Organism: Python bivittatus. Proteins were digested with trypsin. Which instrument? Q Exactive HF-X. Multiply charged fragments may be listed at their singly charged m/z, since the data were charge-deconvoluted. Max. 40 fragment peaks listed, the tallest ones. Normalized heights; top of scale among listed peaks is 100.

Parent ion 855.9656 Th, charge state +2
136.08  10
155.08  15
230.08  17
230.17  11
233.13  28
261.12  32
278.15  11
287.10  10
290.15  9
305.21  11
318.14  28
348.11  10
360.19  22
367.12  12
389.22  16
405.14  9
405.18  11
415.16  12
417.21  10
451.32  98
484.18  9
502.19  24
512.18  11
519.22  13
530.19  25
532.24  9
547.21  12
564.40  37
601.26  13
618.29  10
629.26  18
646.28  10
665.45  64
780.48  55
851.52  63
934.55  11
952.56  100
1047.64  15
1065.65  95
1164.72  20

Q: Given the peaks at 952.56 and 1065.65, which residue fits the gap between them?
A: Here the gap is 113.09, a match for leucine or isoleucine (L/I) with its residue mass of 113.08.

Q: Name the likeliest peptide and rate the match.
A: NDGPYVLTADTLK[+304.2071] - 0.99

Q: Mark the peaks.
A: {"Y immonium": 136.08, "int. GP": 155.08, "b2": 230.08, "int. PY-CO": 233.13, "int. PY": 261.12, "b3": 287.10, "intact tag": 305.21, "int. GPY": 318.14, "int. PYV": 360.19, "b4-NH3": 367.12, "int. GPYV": 417.21, "y1": 451.32, "a5": 519.22, "b5-NH3": 530.19, "b5": 547.21, "y2": 564.40, "a6": 618.29, "b6-NH3": 629.26, "b6": 646.28, "y3": 665.45, "y4": 780.48, "y5": 851.52, "y6-H2O": 934.55, "y6": 952.56, "y7-H2O": 1047.64, "y7": 1065.65, "y8": 1164.72}

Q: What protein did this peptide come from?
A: Collagen alpha-3(VI) chain isoform X1 (COL6A3, A0A9F5IM57), residues 1711 to 1723.

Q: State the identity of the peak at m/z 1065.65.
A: m/z 1065.65 is due to y7, that is, the last 7 residues (LTADTLK), charge 1+.

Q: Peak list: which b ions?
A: b2, b3, b5 and b6.